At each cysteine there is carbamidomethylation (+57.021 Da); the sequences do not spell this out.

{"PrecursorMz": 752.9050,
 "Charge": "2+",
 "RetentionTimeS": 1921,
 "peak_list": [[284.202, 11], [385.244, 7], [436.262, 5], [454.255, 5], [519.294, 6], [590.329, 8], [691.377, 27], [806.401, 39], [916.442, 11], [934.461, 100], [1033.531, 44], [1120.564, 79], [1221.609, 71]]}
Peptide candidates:
1. GLLTSVQDTASSVAR - 99%
Mods: none
Formula: C62H109N19O24
Calculated monoisotopic mass: 1503.7893 Da
Explained intensity: 98%
Annotation:
b3	284.202
b4	385.244
y5	519.294
y6	590.329
y7	691.377
y8	806.401
y9-H2O	916.442
y9	934.461
y10	1033.531
y11	1120.564
y12	1221.609

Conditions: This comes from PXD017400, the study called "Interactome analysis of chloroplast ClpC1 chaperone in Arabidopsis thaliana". The specimen is from Arabidopsis thaliana. Conditions of this sample: material: rosette leaf, StrepTactin affinity eluate. The proteins underwent trypsin digestion. Data were collected on Q Exactive.